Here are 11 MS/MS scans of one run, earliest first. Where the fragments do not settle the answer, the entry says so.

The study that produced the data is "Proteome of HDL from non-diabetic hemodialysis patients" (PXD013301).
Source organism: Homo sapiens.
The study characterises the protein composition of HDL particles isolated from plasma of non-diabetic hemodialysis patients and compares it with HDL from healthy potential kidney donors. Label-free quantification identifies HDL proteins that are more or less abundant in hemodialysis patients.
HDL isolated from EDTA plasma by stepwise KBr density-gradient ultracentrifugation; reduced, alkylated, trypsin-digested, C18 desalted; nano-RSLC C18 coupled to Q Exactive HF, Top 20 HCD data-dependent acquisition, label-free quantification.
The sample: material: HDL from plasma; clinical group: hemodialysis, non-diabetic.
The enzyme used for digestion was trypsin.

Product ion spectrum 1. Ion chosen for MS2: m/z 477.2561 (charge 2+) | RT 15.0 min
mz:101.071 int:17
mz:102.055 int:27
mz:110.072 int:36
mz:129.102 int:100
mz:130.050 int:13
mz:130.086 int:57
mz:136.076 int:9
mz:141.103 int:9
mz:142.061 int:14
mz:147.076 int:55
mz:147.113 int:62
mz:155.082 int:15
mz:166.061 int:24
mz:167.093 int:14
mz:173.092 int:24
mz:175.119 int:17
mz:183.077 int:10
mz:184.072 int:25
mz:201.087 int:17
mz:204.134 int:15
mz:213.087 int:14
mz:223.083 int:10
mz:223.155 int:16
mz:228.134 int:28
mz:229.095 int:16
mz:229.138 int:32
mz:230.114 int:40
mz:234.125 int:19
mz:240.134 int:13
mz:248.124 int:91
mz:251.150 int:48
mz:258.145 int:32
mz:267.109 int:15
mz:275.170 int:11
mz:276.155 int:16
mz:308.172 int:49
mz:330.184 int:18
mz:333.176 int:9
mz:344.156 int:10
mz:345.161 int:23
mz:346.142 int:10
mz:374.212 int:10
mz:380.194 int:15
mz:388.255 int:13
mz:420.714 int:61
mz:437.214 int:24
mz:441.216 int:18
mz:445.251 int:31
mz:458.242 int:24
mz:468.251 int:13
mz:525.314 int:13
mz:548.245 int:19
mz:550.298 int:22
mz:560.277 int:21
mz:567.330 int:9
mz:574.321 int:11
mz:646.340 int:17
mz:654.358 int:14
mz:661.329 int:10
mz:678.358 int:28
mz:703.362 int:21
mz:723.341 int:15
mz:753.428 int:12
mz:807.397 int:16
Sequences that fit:
1) EAVEHLQK: 0.80
Identified fragments:
| m/z | ion |
|---|---|
| 129.102 | y(1)-H2O |
| 147.113 | y(1) |
| 130.086 | y(1)-NH3 |
| 110.072 | imm H |
| 258.145 | y(2)-NH3 |
| 102.055 | a(1) |
| 173.092 | a(2) |
| 437.214 | AVEH internal |
| 548.245 | b(5)-H2O |
| 201.087 | b(2) |
| 101.071 | imm Q |
| 807.397 | b(7) |
| 380.194 | EHL internal |
| 654.358 | y(5) |
| 388.255 | y(3) |
| 525.314 | y(4) |
| 468.251 | parent-H2O++ |
| 753.428 | y(6) |
| 275.170 | y(2) |
| 183.077 | b(2)-H2O |
| 661.329 | b(6)-H2O |

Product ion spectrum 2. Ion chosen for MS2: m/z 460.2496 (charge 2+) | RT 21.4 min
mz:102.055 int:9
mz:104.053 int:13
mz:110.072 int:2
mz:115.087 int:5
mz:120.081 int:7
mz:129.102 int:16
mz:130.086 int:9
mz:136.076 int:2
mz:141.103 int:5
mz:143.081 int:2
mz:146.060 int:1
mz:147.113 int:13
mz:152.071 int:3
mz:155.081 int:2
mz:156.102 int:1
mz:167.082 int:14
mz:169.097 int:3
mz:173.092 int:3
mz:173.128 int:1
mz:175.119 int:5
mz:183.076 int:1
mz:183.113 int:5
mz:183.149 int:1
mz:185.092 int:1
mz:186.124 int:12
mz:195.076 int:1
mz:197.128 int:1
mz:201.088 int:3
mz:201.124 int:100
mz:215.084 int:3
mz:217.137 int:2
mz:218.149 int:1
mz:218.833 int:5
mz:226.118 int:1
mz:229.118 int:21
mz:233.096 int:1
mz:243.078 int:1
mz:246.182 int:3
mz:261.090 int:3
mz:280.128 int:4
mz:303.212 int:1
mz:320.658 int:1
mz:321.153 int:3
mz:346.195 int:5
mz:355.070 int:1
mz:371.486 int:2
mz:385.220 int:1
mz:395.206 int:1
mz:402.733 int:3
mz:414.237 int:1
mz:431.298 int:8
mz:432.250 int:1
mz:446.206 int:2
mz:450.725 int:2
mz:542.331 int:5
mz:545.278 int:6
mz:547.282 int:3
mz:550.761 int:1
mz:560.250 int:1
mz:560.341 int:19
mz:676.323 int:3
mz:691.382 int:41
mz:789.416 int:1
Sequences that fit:
1) DLMEK(cam)VK: 0.75
Identified fragments:
| m/z | ion |
|---|---|
| 201.124 | a(2) |
| 691.382 | y(5) |
| 229.118 | b(2) |
| 560.341 | y(4) |
| 129.102 | y(1)-H2O |
| 104.053 | imm M |
| 147.113 | y(1) |
| 130.086 | y(1)-NH3 |
| 102.055 | imm E |
| 431.298 | y(3) |
| 545.278 | MEK(cam)V internal |
| 346.195 | y(5)++ |
| 542.331 | y(4)-H2O |
| 402.733 | y(6)++ |
| 246.182 | y(2) |
| 261.090 | ME internal |
| 446.206 | MEK(cam) internal |
| 233.096 | ME-CO internal |
| 414.237 | EK(cam)V internal |
| 243.078 | ME-H2O internal |

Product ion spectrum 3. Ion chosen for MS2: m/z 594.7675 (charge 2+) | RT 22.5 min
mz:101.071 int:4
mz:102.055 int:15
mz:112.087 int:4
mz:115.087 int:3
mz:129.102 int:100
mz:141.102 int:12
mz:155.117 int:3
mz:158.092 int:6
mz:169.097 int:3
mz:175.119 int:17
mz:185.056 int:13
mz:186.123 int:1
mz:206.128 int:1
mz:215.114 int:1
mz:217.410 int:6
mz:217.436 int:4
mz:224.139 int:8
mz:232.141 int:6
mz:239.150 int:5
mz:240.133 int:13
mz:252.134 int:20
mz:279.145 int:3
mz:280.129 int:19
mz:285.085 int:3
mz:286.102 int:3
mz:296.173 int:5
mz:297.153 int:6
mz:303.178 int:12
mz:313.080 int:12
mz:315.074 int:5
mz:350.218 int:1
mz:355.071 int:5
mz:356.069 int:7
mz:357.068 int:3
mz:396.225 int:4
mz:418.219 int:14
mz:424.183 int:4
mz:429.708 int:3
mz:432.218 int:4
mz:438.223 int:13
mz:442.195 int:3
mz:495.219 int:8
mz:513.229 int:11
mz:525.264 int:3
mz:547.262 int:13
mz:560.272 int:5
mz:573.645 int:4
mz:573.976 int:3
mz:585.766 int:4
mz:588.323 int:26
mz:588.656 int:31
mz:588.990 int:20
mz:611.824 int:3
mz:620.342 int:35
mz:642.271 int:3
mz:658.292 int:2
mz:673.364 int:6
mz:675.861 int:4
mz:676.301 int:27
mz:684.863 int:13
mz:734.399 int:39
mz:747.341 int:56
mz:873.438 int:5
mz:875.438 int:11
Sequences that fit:
1) SN(-nh3)EKAEEWGR: 0.75
Identified fragments:
| m/z | ion |
|---|---|
| 747.341 | y(6) |
| 676.301 | y(5) |
| 175.119 | y(1) |
| 102.055 | imm E |
| 418.219 | y(3) |
| 185.056 | b(2) |
| 547.262 | y(4) |
| 438.223 | y(7)++ |
| 513.229 | b(5) |
| 875.438 | y(7) |
| 495.219 | b(5)-H2O |
| 232.141 | y(2) |
| 158.092 | y(1)-NH3 |
| 585.766 | parent-H2O++ |
| 424.183 | b(4)-H2O |
| 112.087 | imm R-NH3 |
| 429.708 | y(7)-NH3++ |
| 642.271 | b(6) |
| 442.195 | b(4) |
| 286.102 | a(3) |
| 658.292 | y(5)-H2O |
| 215.114 | y(2)-NH3 |

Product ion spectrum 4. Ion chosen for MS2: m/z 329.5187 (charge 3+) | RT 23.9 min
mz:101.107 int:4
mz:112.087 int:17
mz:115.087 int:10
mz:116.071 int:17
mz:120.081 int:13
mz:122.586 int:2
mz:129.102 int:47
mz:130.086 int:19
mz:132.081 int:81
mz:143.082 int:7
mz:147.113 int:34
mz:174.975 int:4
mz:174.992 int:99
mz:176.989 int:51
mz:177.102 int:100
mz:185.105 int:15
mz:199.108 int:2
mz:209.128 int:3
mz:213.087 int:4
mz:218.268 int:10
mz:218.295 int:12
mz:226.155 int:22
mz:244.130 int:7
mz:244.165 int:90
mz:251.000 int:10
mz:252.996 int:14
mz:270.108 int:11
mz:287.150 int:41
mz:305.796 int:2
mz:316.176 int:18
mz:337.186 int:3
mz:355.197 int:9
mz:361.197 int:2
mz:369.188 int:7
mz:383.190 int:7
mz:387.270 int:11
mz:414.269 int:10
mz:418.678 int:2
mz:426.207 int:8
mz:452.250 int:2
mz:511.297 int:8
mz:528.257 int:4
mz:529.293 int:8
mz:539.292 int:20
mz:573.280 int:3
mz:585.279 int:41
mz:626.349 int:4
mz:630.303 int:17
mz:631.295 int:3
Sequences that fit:
1) (cam)-FRPDGLPK: 0.70
Identified fragments:
| m/z | ion |
|---|---|
| 177.102 | a(1) |
| 244.165 | y(2) |
| 129.102 | y(1)-H2O |
| 147.113 | y(1) |
| 226.155 | y(2)-H2O |
| 130.086 | y(1)-NH3 |
| 630.303 | b(5) |
| 112.087 | imm R-NH3 |
| 120.081 | imm F |
| 270.108 | PDG internal |
| 414.269 | y(4) |
| 426.207 | RPDG internal |
| 511.297 | y(5)-H2O |
| 529.293 | y(5) |
| 369.188 | RPD internal |
| 383.190 | PDGL internal |
| 101.107 | imm K |
| 626.349 | y(6) |
| 573.280 | b(4) |
| 361.197 | b(2) |
| 122.586 | y(2)++ |

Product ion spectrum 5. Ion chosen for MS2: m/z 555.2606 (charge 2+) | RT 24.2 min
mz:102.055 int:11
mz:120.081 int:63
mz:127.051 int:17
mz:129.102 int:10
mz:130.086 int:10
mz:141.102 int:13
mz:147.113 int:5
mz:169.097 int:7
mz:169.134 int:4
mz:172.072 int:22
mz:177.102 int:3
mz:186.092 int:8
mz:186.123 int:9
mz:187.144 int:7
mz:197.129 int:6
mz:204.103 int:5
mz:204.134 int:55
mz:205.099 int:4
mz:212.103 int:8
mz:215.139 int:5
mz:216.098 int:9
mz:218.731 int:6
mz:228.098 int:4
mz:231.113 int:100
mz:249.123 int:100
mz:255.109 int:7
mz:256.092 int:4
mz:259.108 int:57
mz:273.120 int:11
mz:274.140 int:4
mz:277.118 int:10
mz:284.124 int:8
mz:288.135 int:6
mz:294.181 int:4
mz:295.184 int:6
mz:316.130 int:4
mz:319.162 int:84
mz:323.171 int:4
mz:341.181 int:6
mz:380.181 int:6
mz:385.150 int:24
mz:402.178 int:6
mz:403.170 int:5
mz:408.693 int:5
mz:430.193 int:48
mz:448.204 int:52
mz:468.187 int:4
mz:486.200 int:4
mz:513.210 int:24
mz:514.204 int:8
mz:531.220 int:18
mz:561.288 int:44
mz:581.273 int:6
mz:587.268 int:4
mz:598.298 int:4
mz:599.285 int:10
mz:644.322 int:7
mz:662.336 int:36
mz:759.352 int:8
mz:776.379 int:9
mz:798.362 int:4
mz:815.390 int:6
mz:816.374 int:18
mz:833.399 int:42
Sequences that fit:
1) EFGNTLED(cam)K: 0.65
2) EFGNTLEDK(cam): 0.10
Identified fragments for the leading candidate:
| m/z | ion |
|---|---|
| 249.123 | a(2) |
| 319.162 | y(2) |
| 120.081 | imm F |
| 259.108 | b(2)-H2O |
| 448.204 | y(3) |
| 430.193 | y(3)-H2O |
| 561.288 | y(4) |
| 833.399 | y(7) |
| 662.336 | y(5) |
| 172.072 | GN internal |
| 816.374 | y(7)-NH3 |
| 531.220 | b(5)-H2O |
| 102.055 | a(1) |
| 273.120 | GNT internal |
| 277.118 | b(2) |
| 130.086 | y(1)-NH3 |
| 129.102 | y(1)-H2O |
| 776.379 | y(6) |
| 216.098 | NT internal |
| 759.352 | y(6)-NH3 |
| 644.322 | y(5)-H2O |
| 187.144 | TL-CO internal |
| 255.109 | GNT-H2O internal |
| 197.129 | TL-H2O internal |
| 380.181 | y(6)-NH3++ |
| 815.390 | y(7)-H2O |
| 215.139 | TL internal |
| 147.113 | y(1) |
| 408.693 | y(7)-NH3++ |
| 316.130 | b(3)-H2O |
| 205.099 | FG internal |
| 177.102 | FG-CO internal |

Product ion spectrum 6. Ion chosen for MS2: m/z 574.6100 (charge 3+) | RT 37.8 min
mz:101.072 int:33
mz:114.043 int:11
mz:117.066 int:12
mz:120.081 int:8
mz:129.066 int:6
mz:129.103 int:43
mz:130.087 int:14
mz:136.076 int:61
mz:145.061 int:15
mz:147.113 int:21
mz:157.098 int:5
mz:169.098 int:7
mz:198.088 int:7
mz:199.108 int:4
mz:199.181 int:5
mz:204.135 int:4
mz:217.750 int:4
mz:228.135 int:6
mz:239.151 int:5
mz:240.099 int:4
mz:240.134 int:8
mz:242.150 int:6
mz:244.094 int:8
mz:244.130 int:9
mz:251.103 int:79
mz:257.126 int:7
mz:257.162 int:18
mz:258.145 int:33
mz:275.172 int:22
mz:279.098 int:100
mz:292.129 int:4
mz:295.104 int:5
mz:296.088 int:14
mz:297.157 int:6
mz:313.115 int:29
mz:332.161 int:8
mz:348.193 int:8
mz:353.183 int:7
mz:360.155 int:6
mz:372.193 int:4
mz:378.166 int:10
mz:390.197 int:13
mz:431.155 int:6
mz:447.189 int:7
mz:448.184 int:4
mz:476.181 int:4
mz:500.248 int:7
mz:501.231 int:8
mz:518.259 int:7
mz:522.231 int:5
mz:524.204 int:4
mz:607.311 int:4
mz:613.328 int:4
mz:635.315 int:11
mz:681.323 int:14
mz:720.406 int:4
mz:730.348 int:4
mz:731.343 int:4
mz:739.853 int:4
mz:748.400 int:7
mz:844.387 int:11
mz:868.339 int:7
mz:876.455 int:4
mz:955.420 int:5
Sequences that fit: no reliable match

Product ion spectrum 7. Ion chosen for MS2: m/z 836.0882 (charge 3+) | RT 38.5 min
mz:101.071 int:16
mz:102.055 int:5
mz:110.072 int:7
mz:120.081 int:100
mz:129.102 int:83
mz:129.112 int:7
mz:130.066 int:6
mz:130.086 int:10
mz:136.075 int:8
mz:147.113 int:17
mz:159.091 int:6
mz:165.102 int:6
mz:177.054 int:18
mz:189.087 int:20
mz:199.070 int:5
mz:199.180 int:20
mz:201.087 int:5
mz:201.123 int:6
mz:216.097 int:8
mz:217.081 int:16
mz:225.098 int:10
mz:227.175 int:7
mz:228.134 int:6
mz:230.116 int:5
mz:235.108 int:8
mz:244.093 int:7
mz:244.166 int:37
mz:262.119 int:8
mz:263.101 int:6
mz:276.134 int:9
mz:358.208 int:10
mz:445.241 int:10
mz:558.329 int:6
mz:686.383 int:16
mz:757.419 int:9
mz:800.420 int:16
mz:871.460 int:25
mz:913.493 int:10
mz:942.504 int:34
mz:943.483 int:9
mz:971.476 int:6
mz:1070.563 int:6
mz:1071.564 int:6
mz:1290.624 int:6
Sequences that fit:
1) (cam)-GESKLEVLNFDFQANAQLSNPK: 0.60
2) GE(cam)SKLEVLNFDFQANAQLSNPK: 0.10
Identified fragments for the leading candidate:
| m/z | ion |
|---|---|
| 120.081 | imm F |
| 129.102 | y(1)-H2O |
| 244.166 | y(2) |
| 942.504 | y(9) |
| 871.460 | y(8) |
| 189.087 | ES-CO internal |
| 147.113 | y(1) |
| 686.383 | y(6) |
| 217.081 | ES internal |
| 101.071 | imm Q |
| 800.420 | b(7) |
| 130.086 | y(1)-NH3 |
| 913.493 | b(8) |
| 445.241 | y(4) |
| 358.208 | y(3) |
| 757.419 | y(7) |
| 276.134 | FQ internal |
| 262.119 | NF internal |
| 216.097 | a(2) |
| 235.108 | FD-CO internal |
| 244.093 | b(2) |
| 1071.564 | y(10) isotope |
| 263.101 | FD internal |
| 228.134 | LN internal |
| 558.329 | y(5) |
| 201.123 | LS internal |
| 1070.563 | y(10) |
| 199.070 | ES-H2O internal |
| 230.116 | b(4)++ |
| 102.055 | imm E |

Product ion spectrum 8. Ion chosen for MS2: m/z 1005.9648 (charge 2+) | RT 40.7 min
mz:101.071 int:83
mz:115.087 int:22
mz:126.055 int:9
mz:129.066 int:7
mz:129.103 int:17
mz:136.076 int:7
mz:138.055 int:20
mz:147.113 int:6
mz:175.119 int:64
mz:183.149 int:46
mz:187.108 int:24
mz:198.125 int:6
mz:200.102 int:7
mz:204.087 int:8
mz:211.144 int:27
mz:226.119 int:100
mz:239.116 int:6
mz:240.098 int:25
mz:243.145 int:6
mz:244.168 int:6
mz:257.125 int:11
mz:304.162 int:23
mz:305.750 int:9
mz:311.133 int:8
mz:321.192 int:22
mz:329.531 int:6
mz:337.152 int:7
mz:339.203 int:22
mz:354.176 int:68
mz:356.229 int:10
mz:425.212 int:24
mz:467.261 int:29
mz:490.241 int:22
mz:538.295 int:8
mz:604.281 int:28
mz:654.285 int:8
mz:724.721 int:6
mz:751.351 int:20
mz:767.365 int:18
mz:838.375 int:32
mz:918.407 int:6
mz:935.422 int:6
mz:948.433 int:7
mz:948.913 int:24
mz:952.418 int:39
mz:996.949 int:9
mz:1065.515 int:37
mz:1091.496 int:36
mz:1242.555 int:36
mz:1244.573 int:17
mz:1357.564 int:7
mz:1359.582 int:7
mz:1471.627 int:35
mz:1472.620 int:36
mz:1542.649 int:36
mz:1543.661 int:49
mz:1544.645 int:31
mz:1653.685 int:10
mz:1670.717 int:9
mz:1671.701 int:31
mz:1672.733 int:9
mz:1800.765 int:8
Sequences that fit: unidentified

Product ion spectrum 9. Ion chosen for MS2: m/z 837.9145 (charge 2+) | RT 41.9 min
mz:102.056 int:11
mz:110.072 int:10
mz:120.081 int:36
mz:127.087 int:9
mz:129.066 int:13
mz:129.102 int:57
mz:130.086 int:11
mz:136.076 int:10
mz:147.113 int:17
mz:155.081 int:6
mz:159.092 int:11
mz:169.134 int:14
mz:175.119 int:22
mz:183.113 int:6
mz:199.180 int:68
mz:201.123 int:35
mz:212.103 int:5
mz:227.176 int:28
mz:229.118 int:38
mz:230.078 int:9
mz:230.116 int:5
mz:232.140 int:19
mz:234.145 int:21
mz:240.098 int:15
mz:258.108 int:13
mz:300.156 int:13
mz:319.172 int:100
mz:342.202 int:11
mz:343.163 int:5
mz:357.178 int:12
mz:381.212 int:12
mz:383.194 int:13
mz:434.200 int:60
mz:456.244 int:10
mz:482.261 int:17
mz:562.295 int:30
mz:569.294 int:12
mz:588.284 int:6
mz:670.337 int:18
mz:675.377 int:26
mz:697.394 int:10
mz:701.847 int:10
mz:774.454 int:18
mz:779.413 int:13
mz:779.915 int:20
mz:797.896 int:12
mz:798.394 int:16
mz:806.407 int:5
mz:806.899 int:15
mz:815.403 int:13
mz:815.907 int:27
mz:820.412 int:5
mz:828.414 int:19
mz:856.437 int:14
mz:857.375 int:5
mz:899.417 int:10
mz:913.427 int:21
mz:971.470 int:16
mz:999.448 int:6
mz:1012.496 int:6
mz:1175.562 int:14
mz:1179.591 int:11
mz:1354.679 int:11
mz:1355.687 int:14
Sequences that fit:
1) DLATVYVDVLKDSGR + an aluminium ion in place of three protons (+23.958 Da) (site open): 0.90
Protein's organism: Homo sapiens
Identified fragments:
| m/z | ion |
|---|---|
| 319.172 | y(3) |
| 434.200 | y(4) |
| 229.118 | b(2) |
| 201.123 | a(2) |
| 562.295 | y(5) |
| 675.377 | y(6) |
| 175.119 | y(1) |
| 913.427 | y(8) |
| 232.140 | y(2) |
| 774.454 | y(7) |
| 482.261 | b(5)-H2O |
| 1175.562 | y(10) |
| 300.156 | b(3) |
| 383.194 | b(4)-H2O |
| 136.076 | imm Y |
| 1012.496 | y(9) |
| 588.284 | y(10)++ |

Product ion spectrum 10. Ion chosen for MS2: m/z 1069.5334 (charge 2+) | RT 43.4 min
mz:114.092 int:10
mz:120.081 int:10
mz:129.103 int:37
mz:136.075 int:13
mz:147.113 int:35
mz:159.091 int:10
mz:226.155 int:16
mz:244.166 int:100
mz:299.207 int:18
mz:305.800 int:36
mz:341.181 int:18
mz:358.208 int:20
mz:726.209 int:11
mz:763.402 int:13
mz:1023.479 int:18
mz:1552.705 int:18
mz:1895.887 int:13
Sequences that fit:
1) KGITWGEETLMEYLENPK: 0.90
Modifications: none; Theoretical neutral mass: 2137.0402 Da; Mass error: +5.7 ppm; Protein's organism: Bos taurus; Residues whose order the peaks leave open: K1-I3, T4-W5, G6-L10, M11-E12, Y13-E15
Identified fragments:
| m/z | ion |
|---|---|
| 244.166 | y(2) |
| 129.103 | y(1)-H2O |
| 147.113 | y(1) |
| 358.208 | y(3) |
| 1552.705 | y(13) |
| 299.207 | b(3) |
| 341.181 | y(3)-NH3 |
| 1023.479 | y(8) |
| 226.155 | y(2)-H2O |
| 136.075 | imm Y |
| 763.402 | y(6) |
| 159.091 | imm W |

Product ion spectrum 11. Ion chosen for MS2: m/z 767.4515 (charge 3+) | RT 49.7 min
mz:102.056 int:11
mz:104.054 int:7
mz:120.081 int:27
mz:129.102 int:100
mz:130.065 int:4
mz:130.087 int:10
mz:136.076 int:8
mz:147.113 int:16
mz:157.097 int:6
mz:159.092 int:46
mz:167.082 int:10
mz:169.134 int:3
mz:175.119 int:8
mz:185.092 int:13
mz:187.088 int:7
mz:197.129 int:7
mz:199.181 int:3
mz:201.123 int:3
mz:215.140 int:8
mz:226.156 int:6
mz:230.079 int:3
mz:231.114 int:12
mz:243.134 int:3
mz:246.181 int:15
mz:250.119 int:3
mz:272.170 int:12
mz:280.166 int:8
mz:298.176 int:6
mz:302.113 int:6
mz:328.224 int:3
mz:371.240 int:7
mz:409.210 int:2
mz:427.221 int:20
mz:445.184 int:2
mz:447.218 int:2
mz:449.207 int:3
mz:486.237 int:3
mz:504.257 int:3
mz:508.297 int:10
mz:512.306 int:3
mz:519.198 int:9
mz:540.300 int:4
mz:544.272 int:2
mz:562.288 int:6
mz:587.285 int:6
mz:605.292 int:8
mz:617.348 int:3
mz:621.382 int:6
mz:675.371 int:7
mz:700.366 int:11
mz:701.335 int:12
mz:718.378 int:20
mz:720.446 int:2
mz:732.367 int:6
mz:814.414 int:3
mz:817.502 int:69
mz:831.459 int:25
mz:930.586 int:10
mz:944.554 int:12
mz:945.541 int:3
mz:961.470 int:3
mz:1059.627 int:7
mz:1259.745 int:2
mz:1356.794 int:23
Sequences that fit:
1) (cam)-VPSYTLILPSLELPVLHVPR: 0.70
Identified fragments:
| m/z | ion |
|---|---|
| 129.102 | a(1) |
| 817.502 | y(7) |
| 831.459 | b(7) |
| 1356.794 | y(12) |
| 427.221 | PSLE internal |
| 718.378 | b(6) |
| 185.092 | PS internal |
| 272.170 | y(2) |
| 102.056 | imm E |
| 700.366 | b(6)-H2O |
| 508.297 | y(4) |
| 930.586 | y(8) |
| 167.082 | PS-H2O internal |
| 280.166 | LPS-H2O internal |
| 175.119 | y(1) |
| 605.292 | b(5) |
| 215.140 | TL internal |
| 136.076 | imm Y |
| 371.240 | y(3) |
| 675.371 | PSYTLI internal |
| 1059.627 | y(9) |
| 197.129 | PV internal |
| 587.285 | b(5)-H2O |
| 298.176 | LPS internal |
| 157.097 | b(1) |
| 226.156 | a(2) |
| 562.288 | PSYTL internal |
| 621.382 | y(5) |
| 540.300 | PSLEL internal |
| 169.134 | PV-CO internal |
| 243.134 | LE internal |
| 201.123 | SL internal |
| 328.224 | TLI internal |
| 486.237 | b(4)-H2O |
| 720.446 | y(6) |
| 1259.745 | y(11) |